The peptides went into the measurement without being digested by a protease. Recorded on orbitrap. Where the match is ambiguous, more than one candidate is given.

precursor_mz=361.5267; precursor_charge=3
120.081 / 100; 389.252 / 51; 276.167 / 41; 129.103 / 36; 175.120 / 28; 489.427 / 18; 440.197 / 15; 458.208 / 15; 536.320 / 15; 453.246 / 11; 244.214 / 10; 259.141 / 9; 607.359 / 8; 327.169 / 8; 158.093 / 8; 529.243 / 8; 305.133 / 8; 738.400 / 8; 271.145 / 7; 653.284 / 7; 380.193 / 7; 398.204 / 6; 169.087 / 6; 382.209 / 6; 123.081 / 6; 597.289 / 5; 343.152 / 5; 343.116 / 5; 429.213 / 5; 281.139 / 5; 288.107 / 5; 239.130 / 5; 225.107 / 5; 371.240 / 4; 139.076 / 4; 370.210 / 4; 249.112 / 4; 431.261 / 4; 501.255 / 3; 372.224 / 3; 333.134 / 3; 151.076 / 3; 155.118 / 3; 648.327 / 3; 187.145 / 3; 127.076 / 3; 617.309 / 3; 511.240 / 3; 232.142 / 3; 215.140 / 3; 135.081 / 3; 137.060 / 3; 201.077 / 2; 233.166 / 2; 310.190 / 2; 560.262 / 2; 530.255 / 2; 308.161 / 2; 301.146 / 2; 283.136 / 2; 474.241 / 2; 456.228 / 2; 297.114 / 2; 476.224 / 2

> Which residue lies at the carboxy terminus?
Arginine, symbol R.

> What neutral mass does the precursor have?
1081.558 Da, i.e. (m/z − 1.00728) × 3.

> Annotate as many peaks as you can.
175.120 y1+ +R
276.167 y2+ +T
389.252 y3+ +L
536.320 y4+ +F
607.359 y5+ +A
738.400 y6+ +M
476.224 b4+
158.093 y1-NH3+
259.141 y2-NH3+
371.240 y3-H2O+
372.224 y3-NH3+
327.169 b3-H2O+
458.208 b4-H2O+
529.243 b5-H2O+
187.145 LT-CO internal
215.140 LT internal
120.081 imm. F

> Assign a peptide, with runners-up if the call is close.
- ESKMAFLTR (near certain)

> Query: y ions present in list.
y1, y2, y3, y4, y5 and y6.

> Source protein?
Nuclear pore complex protein Nup205 (NUP205, Q92621), residues 1554 to 1562.